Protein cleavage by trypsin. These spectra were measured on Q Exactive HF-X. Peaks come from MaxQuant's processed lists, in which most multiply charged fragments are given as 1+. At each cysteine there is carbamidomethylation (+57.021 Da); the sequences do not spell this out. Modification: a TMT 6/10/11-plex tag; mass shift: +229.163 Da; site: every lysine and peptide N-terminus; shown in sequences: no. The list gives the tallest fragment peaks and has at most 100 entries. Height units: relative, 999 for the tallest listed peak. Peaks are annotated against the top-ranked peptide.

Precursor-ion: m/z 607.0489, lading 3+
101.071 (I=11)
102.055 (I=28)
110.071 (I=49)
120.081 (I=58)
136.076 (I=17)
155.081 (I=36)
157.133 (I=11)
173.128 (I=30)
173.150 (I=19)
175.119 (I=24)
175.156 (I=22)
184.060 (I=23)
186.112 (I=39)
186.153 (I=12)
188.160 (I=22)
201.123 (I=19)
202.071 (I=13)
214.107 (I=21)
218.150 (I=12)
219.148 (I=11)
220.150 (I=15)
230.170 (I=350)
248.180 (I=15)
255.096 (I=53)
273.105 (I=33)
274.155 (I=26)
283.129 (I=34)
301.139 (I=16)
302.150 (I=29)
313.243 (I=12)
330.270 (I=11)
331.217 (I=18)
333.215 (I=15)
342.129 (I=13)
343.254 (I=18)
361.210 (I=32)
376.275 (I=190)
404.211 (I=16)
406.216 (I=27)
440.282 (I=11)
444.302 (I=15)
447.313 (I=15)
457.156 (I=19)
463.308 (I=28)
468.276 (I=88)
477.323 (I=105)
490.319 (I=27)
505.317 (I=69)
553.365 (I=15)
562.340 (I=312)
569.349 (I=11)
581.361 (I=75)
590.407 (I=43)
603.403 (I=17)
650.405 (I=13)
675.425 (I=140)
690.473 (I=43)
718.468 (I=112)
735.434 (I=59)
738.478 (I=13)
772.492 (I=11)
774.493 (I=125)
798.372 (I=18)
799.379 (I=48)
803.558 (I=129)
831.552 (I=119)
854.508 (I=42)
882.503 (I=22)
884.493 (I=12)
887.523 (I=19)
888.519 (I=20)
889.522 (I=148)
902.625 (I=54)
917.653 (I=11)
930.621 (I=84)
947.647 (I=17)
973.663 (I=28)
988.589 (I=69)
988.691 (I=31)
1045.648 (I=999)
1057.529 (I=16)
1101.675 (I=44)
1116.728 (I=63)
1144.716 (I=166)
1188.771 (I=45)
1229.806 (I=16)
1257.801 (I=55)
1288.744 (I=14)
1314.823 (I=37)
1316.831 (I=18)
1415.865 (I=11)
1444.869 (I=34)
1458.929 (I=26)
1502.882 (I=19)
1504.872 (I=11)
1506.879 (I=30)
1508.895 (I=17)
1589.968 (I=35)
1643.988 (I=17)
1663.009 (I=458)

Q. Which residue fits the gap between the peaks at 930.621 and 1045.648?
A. The match is aspartate (D): gap 115.027, residue mass 115.027.

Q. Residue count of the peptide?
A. The peptide has 10 residues.

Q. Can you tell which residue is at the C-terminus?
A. Residue: lysine (K).

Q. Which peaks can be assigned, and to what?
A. 102.055 is imm. E | 230.170 is whole tag | 333.215 is a1 | 361.210 is b1 | 376.275 is y1 | 505.317 is y2 | 562.340 is y3 | 675.425 is y4 | 690.473 is a2 | 718.468 is b2 | 774.493 is y5 | 803.558 is a3 | 831.552 is b3 | 889.522 is y6 | 902.625 is a4 | 930.621 is b4 | 988.589 is y7 | 1045.648 is b5 | 1101.675 is y8 | 1116.728 is a6 | 1144.716 is b6 | 1229.806 is a7 | 1257.801 is b7 | 1314.823 is b8 | 1458.929 is y9

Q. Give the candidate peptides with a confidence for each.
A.
- MKIVDVIGEK, probability 0.99